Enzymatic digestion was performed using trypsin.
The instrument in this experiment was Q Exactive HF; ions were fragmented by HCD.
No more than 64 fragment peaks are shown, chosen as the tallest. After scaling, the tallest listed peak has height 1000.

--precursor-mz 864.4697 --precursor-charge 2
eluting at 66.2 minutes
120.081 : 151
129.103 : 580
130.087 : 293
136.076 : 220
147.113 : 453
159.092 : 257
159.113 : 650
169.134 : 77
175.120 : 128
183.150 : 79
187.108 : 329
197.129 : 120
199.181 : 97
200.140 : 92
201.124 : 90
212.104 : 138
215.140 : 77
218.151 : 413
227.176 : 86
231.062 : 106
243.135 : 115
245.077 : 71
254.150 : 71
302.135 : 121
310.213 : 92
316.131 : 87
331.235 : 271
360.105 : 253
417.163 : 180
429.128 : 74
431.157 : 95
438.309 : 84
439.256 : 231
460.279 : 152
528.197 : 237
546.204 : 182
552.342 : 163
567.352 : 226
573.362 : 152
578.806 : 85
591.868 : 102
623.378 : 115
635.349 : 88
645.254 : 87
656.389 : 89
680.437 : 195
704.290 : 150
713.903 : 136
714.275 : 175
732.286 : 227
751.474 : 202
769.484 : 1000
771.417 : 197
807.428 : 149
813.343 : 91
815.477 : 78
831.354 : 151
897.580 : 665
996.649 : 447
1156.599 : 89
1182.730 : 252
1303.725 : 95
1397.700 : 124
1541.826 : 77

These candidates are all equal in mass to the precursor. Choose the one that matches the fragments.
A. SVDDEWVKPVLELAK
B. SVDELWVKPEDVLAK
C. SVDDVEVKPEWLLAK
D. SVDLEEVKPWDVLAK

Result: A, SVDDEWVKPVLELAK. b and y ions matched in the spectrum: 21 for A, 9 for B, 11 for C and 9 for D.

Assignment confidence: 99%
Annotation:
y1	147.113
y2	218.151
y3	331.235
y4	460.279
y5	573.362
y7	769.484
y8	897.580
y9	996.649
y10	1182.730
y10++	591.868
y11++	656.389
y12++	713.903
y13	1541.826
y13++	771.417
b2	187.108
b3	302.135
b4	417.163
b5	546.204
b6	732.286
b7	831.354
b12	1397.700
y1-H2O	129.103
y1-NH3	130.087
y2-H2O	200.140
y2-NH3	201.124
y7-H2O	751.474
b5-H2O	528.197
b6-H2O	714.275
b7-H2O	813.343
a2	159.113
a6	704.290
int PV-CO	169.134
int PV	197.129
int LE-CO	215.140
int DD	231.062
int LE	243.135
int DE	245.077
int PVL	310.213
int EW	316.131
int DDE	360.105
int DEW	431.157
int KPVL	438.309
int PVLE	439.256
int PVLEL	552.342
int PVLELA	623.378
imm W	159.092